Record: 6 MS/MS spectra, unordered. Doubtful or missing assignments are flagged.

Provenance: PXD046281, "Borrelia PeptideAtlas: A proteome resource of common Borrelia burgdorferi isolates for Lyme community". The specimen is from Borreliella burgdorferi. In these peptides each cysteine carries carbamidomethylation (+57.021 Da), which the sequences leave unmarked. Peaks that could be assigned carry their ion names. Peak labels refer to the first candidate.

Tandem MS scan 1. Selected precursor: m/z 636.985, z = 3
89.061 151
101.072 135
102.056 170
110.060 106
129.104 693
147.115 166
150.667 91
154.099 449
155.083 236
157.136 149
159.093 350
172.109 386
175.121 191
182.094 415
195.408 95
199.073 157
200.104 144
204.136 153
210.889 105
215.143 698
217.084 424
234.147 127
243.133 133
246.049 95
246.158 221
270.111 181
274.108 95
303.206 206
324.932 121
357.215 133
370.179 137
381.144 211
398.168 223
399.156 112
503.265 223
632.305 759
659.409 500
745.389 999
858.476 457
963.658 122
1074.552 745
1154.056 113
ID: no confident match

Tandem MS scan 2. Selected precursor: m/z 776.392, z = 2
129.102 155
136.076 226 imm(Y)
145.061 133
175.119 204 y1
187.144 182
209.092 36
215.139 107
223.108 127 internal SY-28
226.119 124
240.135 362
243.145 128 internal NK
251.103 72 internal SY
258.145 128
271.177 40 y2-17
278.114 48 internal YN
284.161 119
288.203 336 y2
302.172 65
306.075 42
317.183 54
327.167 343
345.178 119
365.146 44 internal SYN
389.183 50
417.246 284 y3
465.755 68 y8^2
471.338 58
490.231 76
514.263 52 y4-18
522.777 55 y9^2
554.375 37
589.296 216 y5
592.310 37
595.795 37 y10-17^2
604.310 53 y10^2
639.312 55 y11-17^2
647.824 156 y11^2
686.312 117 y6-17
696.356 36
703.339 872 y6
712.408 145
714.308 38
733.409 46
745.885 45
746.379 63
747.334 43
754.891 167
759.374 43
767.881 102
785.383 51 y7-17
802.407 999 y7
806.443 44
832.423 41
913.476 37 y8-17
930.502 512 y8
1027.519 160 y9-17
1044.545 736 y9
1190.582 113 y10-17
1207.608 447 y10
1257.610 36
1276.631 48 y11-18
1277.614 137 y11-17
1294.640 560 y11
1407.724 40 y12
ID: (+42.01)-TLSYNKVNGDEIR with an M+1 precursor - fairly confident
Calculated mass: 1549.7736 Da | Cleavages seen: 11 of 12

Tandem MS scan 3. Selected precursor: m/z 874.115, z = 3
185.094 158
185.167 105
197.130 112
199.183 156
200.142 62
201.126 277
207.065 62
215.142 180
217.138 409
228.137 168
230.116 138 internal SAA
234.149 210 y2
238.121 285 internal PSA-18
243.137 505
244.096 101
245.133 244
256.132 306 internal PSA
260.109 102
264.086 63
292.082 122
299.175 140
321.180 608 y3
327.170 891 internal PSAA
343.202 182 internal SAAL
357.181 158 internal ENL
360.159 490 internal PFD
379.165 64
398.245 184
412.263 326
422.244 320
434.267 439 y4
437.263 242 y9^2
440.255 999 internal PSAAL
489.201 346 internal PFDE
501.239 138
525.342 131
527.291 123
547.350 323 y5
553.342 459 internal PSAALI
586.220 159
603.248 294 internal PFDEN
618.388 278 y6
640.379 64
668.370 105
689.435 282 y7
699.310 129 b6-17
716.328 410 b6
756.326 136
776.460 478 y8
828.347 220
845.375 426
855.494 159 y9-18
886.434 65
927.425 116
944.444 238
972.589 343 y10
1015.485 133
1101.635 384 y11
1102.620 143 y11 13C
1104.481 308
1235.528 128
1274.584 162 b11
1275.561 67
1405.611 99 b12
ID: LPFDENLEVGCMIEVPSAALISSK with an M+1 precursor - confident
Calculated mass: 2618.2972 Da | Cleavages seen: 13 of 23

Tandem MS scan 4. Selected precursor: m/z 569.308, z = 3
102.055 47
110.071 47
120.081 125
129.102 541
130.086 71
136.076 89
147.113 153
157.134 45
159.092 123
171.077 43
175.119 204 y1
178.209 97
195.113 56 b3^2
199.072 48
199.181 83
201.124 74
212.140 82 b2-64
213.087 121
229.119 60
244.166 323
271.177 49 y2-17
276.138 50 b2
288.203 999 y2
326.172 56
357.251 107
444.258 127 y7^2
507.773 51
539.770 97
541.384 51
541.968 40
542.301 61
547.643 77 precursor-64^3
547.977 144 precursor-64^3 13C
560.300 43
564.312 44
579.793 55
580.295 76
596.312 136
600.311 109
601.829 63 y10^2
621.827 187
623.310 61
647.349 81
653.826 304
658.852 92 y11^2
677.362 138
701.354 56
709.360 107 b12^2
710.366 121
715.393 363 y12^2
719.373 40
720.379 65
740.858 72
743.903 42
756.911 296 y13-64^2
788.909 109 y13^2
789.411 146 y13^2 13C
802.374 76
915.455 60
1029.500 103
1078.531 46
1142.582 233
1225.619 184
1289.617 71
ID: KM(+15.99)LNISDSLRQDIR with an M+1 precursor - confident
Calculated mass: 1703.8989 Da | Cleavages seen: 7 of 13

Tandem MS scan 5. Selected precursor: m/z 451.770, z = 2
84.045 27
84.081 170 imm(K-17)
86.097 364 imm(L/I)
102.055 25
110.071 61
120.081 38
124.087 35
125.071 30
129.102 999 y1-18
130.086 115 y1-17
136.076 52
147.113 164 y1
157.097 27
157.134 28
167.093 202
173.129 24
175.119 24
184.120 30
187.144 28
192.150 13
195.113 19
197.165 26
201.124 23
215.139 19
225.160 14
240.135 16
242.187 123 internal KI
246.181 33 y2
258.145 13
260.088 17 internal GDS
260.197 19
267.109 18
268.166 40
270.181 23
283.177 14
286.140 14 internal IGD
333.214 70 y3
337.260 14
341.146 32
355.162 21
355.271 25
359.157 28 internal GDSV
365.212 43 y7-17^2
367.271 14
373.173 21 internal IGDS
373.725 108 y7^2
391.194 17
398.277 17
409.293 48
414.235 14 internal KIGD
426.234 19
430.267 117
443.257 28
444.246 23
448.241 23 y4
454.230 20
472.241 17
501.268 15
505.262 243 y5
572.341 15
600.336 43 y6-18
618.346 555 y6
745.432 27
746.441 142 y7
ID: (+42.01)-LKIGDSVK with an M+1 precursor - fairly confident
Calculated mass: 900.5280 Da | Cleavages seen: 7 of 7

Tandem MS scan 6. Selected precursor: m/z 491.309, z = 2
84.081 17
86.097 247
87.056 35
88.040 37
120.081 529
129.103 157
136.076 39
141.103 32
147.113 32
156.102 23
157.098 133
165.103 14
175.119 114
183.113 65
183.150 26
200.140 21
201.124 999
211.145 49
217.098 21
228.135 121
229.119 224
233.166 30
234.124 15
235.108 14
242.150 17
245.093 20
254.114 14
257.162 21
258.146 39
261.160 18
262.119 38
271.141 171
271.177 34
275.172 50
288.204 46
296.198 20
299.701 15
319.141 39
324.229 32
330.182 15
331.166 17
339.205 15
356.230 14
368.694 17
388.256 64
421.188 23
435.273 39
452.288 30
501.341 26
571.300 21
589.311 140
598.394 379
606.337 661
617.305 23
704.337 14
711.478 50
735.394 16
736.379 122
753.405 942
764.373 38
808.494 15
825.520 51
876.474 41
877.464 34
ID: no peptide assigned